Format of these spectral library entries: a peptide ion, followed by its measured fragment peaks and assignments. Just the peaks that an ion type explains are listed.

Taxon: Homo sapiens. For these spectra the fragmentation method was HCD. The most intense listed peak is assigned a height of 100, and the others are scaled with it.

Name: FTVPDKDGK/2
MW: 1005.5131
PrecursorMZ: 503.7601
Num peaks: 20
120.0813 100 F immonium
129.1026 29 y1-H2O+
130.0867 9 y1-NH3+
147.1131 14 y1+
173.1286 4 int(TV-CO)
183.1132 4 int(TV-H2O)
197.1290 3 int(VP)
201.1238 7 int(TV)
204.1349 6 y2+
221.1286 9 a2+
231.1141 17 b2-H2O+
249.1235 8 b2+
319.1621 3 y3+
330.1765 5 y6++
341.1852 3 int(PDK)
447.2578 5 y4+
456.2094 5 int(PDKD)
641.3289 3 y6-H2O+
659.3384 24 y6+
758.4066 4 y7+
Posterior probability: 90%

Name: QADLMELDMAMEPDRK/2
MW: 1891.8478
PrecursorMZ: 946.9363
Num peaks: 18
129.1030 44 y1-H2O+
147.1139 15 y1+
172.1086 14 a2+
303.2155 25 y2+
315.1319 27 b3+
374.1742 14 int(LME)
411.1913 46 b4-NH3+
515.2924 75 y4+
542.2361 20 b5-NH3+
775.3802 21 y6+
916.4242 17 b8+
937.9231 78 parent-H2O++
938.4283 100 parent-NH3++
977.4692 73 y8+
1092.4879 72 y9+
1205.5603 49 y10+
1334.6191 77 y11+
1465.6655 49 y12+
Posterior probability: 99%

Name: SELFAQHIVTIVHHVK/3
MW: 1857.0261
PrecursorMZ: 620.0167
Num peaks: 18
129.1023 44 y1-H2O+
130.0865 14 y1-NH3+
147.1125 31 y1+
189.0871 67 a2+
217.0817 100 b2+
330.1668 25 b3+
337.1602 15 int(AQH)
383.2381 18 y3+
484.2322 6 int(FAQH)
520.2986 24 y4+
591.8542 14 y10++
691.4059 22 y12++
764.9388 39 y13++
821.4874 34 y14++
833.4944 32 y7+
932.5703 42 y8+
1045.6499 18 y9+
1182.7114 15 y10+
Posterior probability: 99%

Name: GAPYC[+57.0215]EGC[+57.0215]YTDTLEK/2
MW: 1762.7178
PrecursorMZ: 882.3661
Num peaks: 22
129.1023 16 y1-H2O+
130.0865 11 y1-NH3+
136.0761 10 Y immonium
147.1129 19 y1+
226.1183 12 b3+
258.1452 7 y2-H2O+
276.1548 14 y2+
389.2393 11 y3+
421.1526 21 int(PYC[+57.0215])
490.2861 24 y4+
550.1966 15 int(PYC[+57.0215]E)
605.3135 10 y5+
688.2778 8 y11++
706.3613 16 y6+
809.3260 4 y13-H2O++
818.3350 100 y13++
869.4282 21 y7+
1029.4565 9 y8+
1086.4763 54 y9+
1215.5192 41 y10+
1375.5530 51 y11+
1538.6072 17 y12+
Posterior probability: 99%

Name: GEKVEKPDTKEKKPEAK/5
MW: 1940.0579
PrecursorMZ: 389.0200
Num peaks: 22
102.0554 9 E immonium
129.1025 100 y1-H2O+
130.0866 6 y1-NH3+
147.1128 7 y1+
159.0765 9 a2+
187.0712 5 b2+
218.1502 11 y2+
222.6265 6 y4++
315.1668 3 b3+
350.7220 3 y6++
353.5454 40 y9+++
385.6168 4 parent-NH3^5
396.2250 3 b4-H2O+
406.2374 11 y7-H2O++
414.2350 6 b4+
415.2441 4 y7++
424.2399 15 y11+++
442.2302 21 b8++
444.2445 9 y4+
542.9739 3 y14+++
543.2742 5 b5+
587.3265 4 y10++
Posterior probability: 99%